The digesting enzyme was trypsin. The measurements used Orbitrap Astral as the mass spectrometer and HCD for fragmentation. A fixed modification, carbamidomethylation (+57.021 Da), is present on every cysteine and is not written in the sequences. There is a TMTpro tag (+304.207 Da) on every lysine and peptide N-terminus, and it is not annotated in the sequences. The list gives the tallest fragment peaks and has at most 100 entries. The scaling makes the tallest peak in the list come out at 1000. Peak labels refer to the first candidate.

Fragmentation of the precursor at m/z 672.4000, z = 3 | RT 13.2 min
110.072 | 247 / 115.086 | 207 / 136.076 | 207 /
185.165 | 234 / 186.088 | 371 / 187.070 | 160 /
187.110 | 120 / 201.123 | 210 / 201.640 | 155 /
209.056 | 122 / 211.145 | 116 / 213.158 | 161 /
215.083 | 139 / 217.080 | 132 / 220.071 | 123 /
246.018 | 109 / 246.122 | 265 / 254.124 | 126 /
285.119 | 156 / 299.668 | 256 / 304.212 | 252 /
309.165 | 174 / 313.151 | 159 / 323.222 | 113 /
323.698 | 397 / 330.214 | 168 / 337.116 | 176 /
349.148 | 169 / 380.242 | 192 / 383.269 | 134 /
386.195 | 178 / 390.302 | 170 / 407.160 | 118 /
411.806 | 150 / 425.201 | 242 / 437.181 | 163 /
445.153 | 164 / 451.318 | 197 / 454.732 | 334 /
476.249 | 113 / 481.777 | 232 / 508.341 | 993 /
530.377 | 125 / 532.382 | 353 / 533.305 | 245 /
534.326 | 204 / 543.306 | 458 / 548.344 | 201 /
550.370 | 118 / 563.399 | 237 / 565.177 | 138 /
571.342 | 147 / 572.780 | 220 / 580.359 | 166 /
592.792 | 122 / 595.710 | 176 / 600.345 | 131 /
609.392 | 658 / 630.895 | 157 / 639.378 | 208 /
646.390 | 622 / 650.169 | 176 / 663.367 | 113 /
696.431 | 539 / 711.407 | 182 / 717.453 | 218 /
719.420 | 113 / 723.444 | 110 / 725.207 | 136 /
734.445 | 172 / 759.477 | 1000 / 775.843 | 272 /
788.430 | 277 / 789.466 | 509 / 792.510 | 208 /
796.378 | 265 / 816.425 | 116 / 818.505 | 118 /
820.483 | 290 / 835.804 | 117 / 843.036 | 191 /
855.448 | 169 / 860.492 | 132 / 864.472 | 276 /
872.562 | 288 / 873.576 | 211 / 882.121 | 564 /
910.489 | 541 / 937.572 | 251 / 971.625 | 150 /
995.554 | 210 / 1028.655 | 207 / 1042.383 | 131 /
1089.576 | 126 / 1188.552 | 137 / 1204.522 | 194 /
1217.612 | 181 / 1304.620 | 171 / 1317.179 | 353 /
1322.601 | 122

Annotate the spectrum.
mz,ion
451.318,y(1)+
508.341,y(2)+
609.392,y(3)+
696.431,y(4)+
533.305,b(2)+
646.390,b(3)+
759.477,b(4)+
872.562,b(5)+
971.625,b(6)+
1028.655,b(7)+
349.148,internal-GQY
136.076,immonium Y

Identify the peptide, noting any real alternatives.
PMILLVGQYSTGK
Probability: 99%
Close rivals: -

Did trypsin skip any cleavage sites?
No missed cleavages.

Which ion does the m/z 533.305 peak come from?
m/z 533.305 = b(2)+; the first 2 residues (PM), charge 1+.